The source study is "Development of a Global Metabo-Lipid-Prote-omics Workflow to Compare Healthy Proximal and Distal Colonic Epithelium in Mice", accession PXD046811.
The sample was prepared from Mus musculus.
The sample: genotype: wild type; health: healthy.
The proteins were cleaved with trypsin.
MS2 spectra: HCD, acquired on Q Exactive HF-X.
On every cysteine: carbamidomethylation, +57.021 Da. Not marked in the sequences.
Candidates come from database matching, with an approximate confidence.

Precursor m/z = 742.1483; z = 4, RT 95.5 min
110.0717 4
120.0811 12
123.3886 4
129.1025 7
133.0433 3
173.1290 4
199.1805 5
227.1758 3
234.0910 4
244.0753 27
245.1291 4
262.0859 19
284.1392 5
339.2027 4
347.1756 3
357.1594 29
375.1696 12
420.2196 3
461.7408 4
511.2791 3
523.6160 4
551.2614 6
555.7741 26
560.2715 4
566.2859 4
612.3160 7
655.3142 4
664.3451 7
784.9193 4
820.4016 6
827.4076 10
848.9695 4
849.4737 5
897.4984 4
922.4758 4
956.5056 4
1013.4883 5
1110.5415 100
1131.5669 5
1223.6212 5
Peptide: LLEAQVSTGGVVDPTTHLHLPMPVAVQR [uncertain, 60%]
Peak labels: Imm-H at 110.07, a2 at 199.18, b2 at 227.18, y15²⁺ at 848.97, y15²⁺ M+1 at 849.47, y8 at 897.50, b10 at 956.51
Apparently also in the isolation window: CTIPWYIMTSGR, 2+, precursor 742.86. Ions: b2 at 262.09, b3 at 375.17, y4 at 420.22, y5 at 551.26, y6 at 664.35, y7 at 827.41, y8 at 1013.49, y9 at 1110.54, y10 at 1223.62